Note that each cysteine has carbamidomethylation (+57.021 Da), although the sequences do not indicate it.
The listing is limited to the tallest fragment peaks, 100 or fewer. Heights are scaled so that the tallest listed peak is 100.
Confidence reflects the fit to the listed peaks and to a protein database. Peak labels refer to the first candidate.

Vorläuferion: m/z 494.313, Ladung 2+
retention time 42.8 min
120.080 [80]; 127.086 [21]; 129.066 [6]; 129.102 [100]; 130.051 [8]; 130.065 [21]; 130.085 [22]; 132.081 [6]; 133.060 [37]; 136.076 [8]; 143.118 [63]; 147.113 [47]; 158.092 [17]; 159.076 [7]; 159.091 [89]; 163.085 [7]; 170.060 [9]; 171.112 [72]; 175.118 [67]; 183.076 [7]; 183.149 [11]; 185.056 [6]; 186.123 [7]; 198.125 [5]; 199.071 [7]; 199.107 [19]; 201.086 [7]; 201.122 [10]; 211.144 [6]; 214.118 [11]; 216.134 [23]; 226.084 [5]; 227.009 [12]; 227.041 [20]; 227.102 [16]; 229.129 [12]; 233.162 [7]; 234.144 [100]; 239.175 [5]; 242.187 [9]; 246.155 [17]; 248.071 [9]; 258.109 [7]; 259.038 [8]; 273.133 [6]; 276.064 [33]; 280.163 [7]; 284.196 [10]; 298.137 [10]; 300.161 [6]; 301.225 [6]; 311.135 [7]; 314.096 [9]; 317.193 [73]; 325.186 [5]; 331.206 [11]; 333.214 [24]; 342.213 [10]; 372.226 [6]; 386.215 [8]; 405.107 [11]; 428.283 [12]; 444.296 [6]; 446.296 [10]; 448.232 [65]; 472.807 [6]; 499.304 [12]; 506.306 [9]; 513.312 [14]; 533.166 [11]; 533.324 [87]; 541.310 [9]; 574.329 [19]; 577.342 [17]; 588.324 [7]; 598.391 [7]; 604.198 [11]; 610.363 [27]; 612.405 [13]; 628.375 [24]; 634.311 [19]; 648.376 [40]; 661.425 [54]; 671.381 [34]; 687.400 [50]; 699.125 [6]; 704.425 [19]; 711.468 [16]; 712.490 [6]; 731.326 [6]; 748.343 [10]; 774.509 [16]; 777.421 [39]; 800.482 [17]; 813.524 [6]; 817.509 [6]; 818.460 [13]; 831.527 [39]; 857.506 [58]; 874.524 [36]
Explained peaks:
147.113: y1
234.144: y2
333.214: y3
446.296: y4
533.324: y5
704.425: y6
817.509: y7
874.524: y8
171.112: b2
284.196: b3
129.102: y1-H2O
130.085: y1-NH3
216.134: y2-H2O
428.283: y4-H2O
687.400: y6-NH3
800.482: y7-NH3
857.506: y8-NH3
143.118: a2
342.213: internal GLK(carb)
372.226: internal LK(carb)S
Top hit: LGLK(carb)SLVSK (confidence 55%); else LGIK(carb)SLVSK (confidence 30%); else (carb)-LGLKSLVSK (confidence 5%)
Neutral mass: 986.611 Da

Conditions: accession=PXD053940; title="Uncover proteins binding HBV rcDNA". The material is from Homo sapiens. Sample details: strain: HepG2-NTCP-K7; material: cell extract; time: 5 min; extract: streptavidin bead pull-down, urea elution. Digest: trypsin. For these measurements the instrument was Orbitrap Exploris 480 and fragmentation was done by HCD.